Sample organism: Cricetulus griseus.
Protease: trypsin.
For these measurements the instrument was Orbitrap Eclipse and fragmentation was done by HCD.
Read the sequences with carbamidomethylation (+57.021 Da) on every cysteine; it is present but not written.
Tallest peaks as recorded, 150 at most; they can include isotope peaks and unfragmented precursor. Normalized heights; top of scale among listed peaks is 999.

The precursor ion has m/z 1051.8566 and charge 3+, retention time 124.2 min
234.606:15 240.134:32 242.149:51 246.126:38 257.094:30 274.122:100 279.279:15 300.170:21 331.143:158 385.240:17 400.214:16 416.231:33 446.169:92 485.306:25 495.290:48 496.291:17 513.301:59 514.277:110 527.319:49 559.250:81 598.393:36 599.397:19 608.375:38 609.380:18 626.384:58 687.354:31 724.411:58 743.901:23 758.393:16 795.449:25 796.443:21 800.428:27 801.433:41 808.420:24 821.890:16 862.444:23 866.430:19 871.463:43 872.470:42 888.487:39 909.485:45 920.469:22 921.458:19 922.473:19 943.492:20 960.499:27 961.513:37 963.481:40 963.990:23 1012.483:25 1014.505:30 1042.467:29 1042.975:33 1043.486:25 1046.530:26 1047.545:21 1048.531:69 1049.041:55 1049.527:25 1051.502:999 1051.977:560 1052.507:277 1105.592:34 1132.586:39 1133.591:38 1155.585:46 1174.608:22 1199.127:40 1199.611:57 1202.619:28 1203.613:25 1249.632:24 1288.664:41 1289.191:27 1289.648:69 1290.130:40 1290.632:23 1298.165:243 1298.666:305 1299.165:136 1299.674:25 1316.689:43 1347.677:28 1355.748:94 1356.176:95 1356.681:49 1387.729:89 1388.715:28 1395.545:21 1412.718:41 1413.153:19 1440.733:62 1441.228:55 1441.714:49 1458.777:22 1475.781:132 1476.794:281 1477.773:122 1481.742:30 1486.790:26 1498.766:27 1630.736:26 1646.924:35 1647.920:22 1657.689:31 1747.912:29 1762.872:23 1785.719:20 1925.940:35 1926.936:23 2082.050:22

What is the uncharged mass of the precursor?
Neutral mass: 3152.548 Da; formula: (m/z − 1.00728) × 3.

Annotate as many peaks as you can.
514.277 = y5 | 724.411 = y7 | 795.449 = y8 | 909.485 = y9 | 1046.530 = y10 | 1174.608 = y11 | 1288.664 = y12 | 1387.729 = y13 | 1486.790 = y14 | 743.901 = y14++ | 808.420 = y15++ | 1762.872 = y16 | 1925.940 = y17 | 963.481 = y17++ | 1048.531 = y19++ | 1155.585 = y21++ | 1199.127 = y22++ | 1249.632 = y23++ | 1298.165 = y24++ | 1440.733 = y27++ | 274.122 = b2 | 331.143 = b3 | 559.250 = b5 | 1289.648 = y24-NH3++ | 1481.742 = b28-NH3++ | 246.126 = a2 | 446.169 = internal CGLD | 963.990 = y17++ isotope | 1049.041 = y19++ isotope | 1298.666 = y24++ isotope | 1299.165 = y24++ 2nd isotope | 1299.674 = y24++ 3rd isotope | 1441.228 = y27++ isotope | 1926.936 = y17 isotope

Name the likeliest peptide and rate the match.
- ICGLDPTSTLGIYFEVVNQHNAPIPQGGR: confident

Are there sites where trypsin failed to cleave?
None.

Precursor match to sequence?
Taking 1051.8644 as the calculated m/z, the error equals -7.4 ppm.

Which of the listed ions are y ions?
y5, y7, y8, y9, y10, y11, y12, y13, y14, y15, y16, y17, y19, y21, y22, y23, y24 and y27.

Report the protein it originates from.
Protein transport protein SEC23 (Sec23b, A0A3L7HE66), residues 450 to 478; the same sequence is also encoded elsewhere (other genes: 1).